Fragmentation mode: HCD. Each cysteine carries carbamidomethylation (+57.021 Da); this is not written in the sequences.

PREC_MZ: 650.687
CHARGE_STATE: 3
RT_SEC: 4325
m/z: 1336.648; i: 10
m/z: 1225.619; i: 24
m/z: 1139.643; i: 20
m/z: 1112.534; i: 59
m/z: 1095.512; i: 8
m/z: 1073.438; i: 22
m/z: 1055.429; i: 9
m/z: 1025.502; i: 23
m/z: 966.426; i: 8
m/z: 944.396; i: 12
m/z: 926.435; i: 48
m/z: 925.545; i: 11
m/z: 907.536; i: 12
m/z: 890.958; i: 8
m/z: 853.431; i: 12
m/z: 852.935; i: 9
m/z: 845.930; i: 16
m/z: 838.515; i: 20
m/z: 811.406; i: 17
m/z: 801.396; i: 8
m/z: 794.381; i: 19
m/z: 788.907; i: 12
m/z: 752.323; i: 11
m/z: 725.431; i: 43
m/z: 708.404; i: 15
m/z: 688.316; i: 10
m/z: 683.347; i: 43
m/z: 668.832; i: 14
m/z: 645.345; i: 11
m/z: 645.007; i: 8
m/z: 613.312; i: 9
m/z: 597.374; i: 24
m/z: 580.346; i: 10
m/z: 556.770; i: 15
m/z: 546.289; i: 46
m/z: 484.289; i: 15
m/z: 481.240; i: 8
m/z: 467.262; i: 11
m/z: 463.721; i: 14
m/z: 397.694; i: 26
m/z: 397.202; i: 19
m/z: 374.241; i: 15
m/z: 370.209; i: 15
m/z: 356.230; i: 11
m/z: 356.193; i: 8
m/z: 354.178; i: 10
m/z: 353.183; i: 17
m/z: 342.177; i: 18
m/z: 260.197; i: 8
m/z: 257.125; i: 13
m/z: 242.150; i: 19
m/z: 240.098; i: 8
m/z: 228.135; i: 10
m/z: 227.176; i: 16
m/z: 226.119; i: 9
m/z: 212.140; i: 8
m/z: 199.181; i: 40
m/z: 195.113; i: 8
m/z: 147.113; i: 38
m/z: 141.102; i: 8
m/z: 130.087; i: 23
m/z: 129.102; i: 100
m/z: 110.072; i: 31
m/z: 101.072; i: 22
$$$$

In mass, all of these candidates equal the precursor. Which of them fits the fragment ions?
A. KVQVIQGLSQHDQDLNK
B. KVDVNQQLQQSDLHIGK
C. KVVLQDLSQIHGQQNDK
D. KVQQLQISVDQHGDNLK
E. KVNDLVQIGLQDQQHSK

The answer is KVQQLQISVDQHGDNLK, option D. b and y ions matched: 4 for A, 1 for B, 1 for C, 23 for D and 2 for E.

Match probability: 99%
Fragment matches: 101.072 immonium Q | 110.072 immonium H | 129.102 y1-H2O | 130.087 y1-NH3 | 147.113 y1 | 228.135 int(VQ) | 242.150 int(QL) | 257.125 int(QQ) | 260.197 y2 | 342.177 y6++ | 356.193 int(VQQ) | 356.230 b3 | 370.209 int(QQL) | 374.241 y3 | 397.202 y7-H2O++ | 397.694 y7-NH3++ | 463.721 y8++ | 467.262 b4-NH3 | 484.289 b4 | 546.289 y5 | 556.770 y10++ | 580.346 b5-NH3 | 597.374 b5 | 613.312 y11++ | 645.007 precursor-NH3+++ | 645.345 precursor-NH3+++ isotope | 668.832 y12-NH3++ | 683.347 y6 | 708.404 b6-NH3 | 725.431 b6 | 788.907 b14++ | 794.381 y7-NH3 | 811.406 y7 | 838.515 b7 | 845.930 b15++ | 852.935 y15-H2O++ | 853.431 y15-NH3++ | 907.536 b8-H2O | 925.545 b8 | 926.435 y8 | 1025.502 y9 | 1095.512 y10-NH3 | 1112.534 y10 | 1139.643 b10 | 1225.619 y11 | 1336.648 y12-NH3